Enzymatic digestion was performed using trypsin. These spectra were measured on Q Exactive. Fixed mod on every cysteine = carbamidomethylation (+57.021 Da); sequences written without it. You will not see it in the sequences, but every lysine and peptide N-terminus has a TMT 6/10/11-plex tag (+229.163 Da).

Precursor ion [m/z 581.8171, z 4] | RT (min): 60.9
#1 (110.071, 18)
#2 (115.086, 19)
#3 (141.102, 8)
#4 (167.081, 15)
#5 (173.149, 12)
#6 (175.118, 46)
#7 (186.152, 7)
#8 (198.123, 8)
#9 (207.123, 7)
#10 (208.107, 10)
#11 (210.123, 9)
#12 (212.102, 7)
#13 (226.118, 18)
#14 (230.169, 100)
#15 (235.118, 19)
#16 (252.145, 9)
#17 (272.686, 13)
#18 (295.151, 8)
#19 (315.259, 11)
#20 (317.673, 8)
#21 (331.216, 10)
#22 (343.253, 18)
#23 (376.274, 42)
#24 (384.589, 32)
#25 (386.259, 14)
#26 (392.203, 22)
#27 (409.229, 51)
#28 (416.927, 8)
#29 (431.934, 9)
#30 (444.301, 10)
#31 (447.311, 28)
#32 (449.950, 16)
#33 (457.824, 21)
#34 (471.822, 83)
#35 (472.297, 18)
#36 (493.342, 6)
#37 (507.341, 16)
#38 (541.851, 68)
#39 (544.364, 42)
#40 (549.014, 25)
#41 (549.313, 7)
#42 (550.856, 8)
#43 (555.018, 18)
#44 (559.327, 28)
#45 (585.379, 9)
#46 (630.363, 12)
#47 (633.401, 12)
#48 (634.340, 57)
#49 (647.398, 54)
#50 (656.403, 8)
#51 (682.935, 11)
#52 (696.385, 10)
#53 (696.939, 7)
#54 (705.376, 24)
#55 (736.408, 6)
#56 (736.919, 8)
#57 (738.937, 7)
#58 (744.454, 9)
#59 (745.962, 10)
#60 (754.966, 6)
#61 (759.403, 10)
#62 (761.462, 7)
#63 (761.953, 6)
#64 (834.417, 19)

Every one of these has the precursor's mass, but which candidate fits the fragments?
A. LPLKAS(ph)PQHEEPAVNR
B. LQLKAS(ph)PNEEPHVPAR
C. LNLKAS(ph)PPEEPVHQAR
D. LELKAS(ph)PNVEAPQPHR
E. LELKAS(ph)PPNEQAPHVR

Answer: D
The number of matched b and y ions is 2 for A, 2 for B, 2 for C, 12 for D and 6 for E.

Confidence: 0.99
Fragment matches:
175.118: y_1
409.229: y_3
634.340: y_5
317.673: y_5^2+
705.376: y_6
834.417: y_7
343.253: b_1
472.297: b_2
585.379: b_3
471.822: b_4^2+
507.341: b_5^2+
696.385: b_8^2+
295.151: y_2-17
392.203: y_3-17
541.851: b_6-98^2+
630.363: b_7-18^2+
647.398: b_8-98^2+
696.939: b_9-98^2+
736.919: b_9-18^2+
315.259: a_1
444.301: a_2
198.123: int(PQ-28)
207.123: int(PH-28)
212.102: int(PN)
226.118: int(PQ)
235.118: int(PH)
110.071: imm. H
230.169: intact tag